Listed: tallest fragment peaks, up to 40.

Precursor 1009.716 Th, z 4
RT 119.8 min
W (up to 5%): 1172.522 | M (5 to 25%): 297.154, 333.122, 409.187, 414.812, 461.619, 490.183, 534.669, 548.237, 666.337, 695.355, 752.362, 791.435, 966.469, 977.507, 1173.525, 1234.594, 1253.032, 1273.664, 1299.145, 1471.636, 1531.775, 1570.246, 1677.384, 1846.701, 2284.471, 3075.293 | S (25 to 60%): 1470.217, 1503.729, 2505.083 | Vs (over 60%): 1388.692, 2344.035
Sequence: NMSADTDYSIAEAAFDKGETAMTINGPWAWSNIDKSK - 60%; or anything else - 40%
Neutral mass: 4034.835 Da
Interpreted peaks:
* 791.435 = y7
* 977.507 = y8 +W
* 666.337 = y11++ +PWA
* 1388.692 = y12 +G
* 333.122 = b3 +NMS

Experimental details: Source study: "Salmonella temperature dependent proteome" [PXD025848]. Sample from Salmonella enterica subsp. enterica serovar Typhimurium str. 14028S. Late-log cells lysed in 9.3 M urea; DTT reduction, iodoacetamide alkylation, LysC/trypsin digestion; nano-LC on PepMap C18 (50 cm, 180 min gradient) with Q Exactive Plus, data-dependent MS/MS, label-free quantification. Recorded for this sample: strain: 14028s (NCTC 12023); genotype: wild type; material: whole cell lysate; treatment: growth temperature 20 °C; medium: LB medium. Digestion was done with trypsin.